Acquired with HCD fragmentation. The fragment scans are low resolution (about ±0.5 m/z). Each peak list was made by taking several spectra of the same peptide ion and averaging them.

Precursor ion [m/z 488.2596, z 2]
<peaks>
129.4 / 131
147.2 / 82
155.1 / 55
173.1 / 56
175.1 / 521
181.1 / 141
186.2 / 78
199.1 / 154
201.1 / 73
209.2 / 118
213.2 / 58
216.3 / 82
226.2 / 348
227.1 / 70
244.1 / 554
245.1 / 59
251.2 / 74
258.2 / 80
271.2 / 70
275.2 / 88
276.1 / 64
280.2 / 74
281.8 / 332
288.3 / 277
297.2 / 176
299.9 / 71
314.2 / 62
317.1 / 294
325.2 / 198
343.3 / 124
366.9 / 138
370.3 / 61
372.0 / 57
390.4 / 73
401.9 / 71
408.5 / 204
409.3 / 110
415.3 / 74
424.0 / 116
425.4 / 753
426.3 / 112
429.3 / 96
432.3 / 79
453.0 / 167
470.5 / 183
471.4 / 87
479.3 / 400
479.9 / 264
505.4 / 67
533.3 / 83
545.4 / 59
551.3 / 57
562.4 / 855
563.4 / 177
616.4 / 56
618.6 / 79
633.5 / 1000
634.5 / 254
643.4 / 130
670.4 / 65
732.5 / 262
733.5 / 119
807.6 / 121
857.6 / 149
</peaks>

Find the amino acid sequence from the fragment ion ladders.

The precursor is at m/z 488.2596, its charge is 2+, and its neutral mass is 974.505 Da.

Reading the y ions from the C-terminus, with water plus a proton (19.018) as the start:
y1 175.1: +156.1 = R
y2 288.3: +113.2 = L/I
y3 425.4: +137.1 = H
y4 562.4: +137.0 = H
y5 633.5: +71.1 = A
y6 732.5: +99.0 = V
Gap between the last y ion and the whole peptide (MH+): 243.0 = a gap (could be D + K/Q, or E + N, or G + W, or R + S, in either order)

b series, N-terminal end first, starting from the mass of a proton (1.007):
b2 244.1: +243.1 = a gap (could be D + K/Q, or E + N, or G + W, or R + S, in either order)
b3 343.3: +99.2 = V
b5 551.3: +208.0 = a gap (could be A + H, in either order)
From the end of the b ladder to the whole peptide (MH+, less water): 406.2 = an unassigned stretch

The steps fix <243.1>VAHHLR, where a mass stands for residues that they leave open. Any L could be I.

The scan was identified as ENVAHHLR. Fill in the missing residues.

EN weighs 243.086, for the gap of 243.1.
Calculated mass 974.505 Da; observed 974.505 Da.

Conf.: 99%
Explained peaks:
175.1,y1
288.3,y2
425.4,y3
562.4,y4
281.8,y4 2+
633.5,y5
732.5,y6
366.9,y6 2+
424.0,y7 2+
244.1,b2
343.3,b3
551.3,b5
271.2,y2-NH3
545.4,y4-NH3
616.4,y5-NH3
226.2,b2-H2O
325.2,b3-H2O
533.3,b5-H2O
670.4,b6-H2O
216.3,a2
479.3,prec-H2O 2+
426.3,y3 isotope
563.4,y4 isotope
634.5,y5 isotope
733.5,y6 isotope